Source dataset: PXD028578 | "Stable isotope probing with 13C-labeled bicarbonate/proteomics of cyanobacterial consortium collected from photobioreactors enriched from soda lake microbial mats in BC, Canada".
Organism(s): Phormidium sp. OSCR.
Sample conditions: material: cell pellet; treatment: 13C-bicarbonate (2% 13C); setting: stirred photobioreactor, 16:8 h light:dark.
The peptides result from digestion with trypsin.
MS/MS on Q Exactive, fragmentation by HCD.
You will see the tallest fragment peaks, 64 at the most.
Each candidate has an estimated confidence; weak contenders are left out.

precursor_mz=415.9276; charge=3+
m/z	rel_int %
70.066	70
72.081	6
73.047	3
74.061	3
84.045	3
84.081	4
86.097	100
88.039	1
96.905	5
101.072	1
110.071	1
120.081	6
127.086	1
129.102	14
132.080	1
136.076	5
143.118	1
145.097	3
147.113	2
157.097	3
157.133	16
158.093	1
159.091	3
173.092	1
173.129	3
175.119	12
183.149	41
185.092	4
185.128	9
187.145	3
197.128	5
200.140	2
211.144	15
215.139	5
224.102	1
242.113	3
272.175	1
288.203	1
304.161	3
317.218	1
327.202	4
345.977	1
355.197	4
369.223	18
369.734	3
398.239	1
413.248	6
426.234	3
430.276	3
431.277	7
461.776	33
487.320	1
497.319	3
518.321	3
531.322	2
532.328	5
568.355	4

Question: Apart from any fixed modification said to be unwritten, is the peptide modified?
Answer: Nope.

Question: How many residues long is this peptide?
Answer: Length: 12 residues.

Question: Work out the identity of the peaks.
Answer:
175.119 y1+
272.175 y2+
369.223 y3+
497.319 y4+
568.355 y5+
369.734 y7++
413.248 y8++
461.776 y9++
518.321 y10++
211.144 b2+
158.093 y1-NH3+
430.276 b9-H2O++
183.149 a2+
157.097 PS-CO internal
157.133 LA-CO internal
185.092 PS internal
185.128 LA internal
200.140 AK internal
224.102 PSG-H2O internal
242.113 PSG internal
355.197 LPSG internal
426.234 PSGLA internal
70.066 P immonium
84.081 K-NH3 immonium
86.097 L/I immonium

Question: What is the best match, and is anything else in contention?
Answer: LPLPSGLAKPPR
Match confidence: 99%
Competing matches: nothing close